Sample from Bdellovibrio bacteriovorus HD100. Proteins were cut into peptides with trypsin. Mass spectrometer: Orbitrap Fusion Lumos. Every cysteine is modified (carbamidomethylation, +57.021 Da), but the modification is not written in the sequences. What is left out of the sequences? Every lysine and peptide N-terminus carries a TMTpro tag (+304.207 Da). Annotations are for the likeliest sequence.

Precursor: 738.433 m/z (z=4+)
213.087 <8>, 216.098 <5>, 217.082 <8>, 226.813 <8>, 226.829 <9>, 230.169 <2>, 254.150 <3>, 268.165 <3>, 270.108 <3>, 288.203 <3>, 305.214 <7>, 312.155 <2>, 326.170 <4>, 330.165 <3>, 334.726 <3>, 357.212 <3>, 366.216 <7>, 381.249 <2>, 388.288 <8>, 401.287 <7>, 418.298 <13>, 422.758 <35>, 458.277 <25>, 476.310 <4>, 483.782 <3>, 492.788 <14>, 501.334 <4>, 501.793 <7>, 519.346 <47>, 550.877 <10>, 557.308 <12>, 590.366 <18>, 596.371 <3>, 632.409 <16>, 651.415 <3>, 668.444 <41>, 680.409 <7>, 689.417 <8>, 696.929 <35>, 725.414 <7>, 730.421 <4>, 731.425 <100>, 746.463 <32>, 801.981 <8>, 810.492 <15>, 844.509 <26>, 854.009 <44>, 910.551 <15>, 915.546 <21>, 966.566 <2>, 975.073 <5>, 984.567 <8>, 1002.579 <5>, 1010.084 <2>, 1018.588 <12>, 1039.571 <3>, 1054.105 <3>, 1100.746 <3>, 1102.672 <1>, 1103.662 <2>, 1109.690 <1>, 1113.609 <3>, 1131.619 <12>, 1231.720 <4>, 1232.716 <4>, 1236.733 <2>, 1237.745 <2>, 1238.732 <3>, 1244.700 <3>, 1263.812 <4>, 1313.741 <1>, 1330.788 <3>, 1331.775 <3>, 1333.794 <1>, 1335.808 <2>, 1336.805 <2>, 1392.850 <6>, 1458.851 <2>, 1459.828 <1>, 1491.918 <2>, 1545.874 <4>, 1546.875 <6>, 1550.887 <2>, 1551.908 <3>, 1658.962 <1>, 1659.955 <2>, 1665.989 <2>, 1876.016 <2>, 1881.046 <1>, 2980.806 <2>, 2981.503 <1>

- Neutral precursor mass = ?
  2949.703 Da, found by subtracting 1.00728 from the m/z and multiplying the difference by 4.

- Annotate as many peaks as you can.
  m/z 213.087: internal PD
m/z 216.098: internal SQ
m/z 217.082: internal SE
m/z 268.165: internal PAV
m/z 288.203: y2
m/z 305.214: intact tag
m/z 312.155: internal SEL-H2O
m/z 326.170: internal PDL
m/z 330.165: internal SEL
m/z 334.726: y6 2+
m/z 381.249: internal PAVL
m/z 401.287: y3
m/z 418.298: b1
m/z 501.334: b2-H2O
m/z 519.346: b2
m/z 550.877: y7 2+
m/z 596.371: internal YK
m/z 632.409: y8 2+
m/z 651.415: y6-NH3
m/z 668.444: y6
m/z 696.929: y9 2+
m/z 725.414: internal EYK
m/z 731.425: b4
m/z 746.463: y10 2+
m/z 801.981: y11-NH3 2+
m/z 810.492: y11 2+
m/z 844.509: b5
m/z 854.009: y12 2+
m/z 910.551: y13 2+
m/z 915.546: b6
m/z 966.566: y14-NH3 2+
m/z 975.073: y14 2+
m/z 984.567: b7-H2O
m/z 1002.579: b7
m/z 1010.084: y15-NH3 2+
m/z 1018.588: y15 2+
m/z 1054.105: y16 2+
m/z 1100.746: y7
m/z 1113.609: b8-H2O
m/z 1131.619: b8
m/z 1244.700: b9
m/z 1263.812: y8
m/z 1392.850: y9
m/z 1491.918: y10

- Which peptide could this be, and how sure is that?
  LTPDLASELSQVEYKPAVLLR, 0.99

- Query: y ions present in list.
  y2, y3, y6, y7, y8, y9, y10, y11, y12, y13, y14, y15 and y16.

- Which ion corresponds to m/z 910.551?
  The signal at m/z 910.551 is annotated y13 2+: the last 13 residues (LSQVEYKPAVLLR), charge 2+.

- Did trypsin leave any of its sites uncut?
  Missed sites: 0.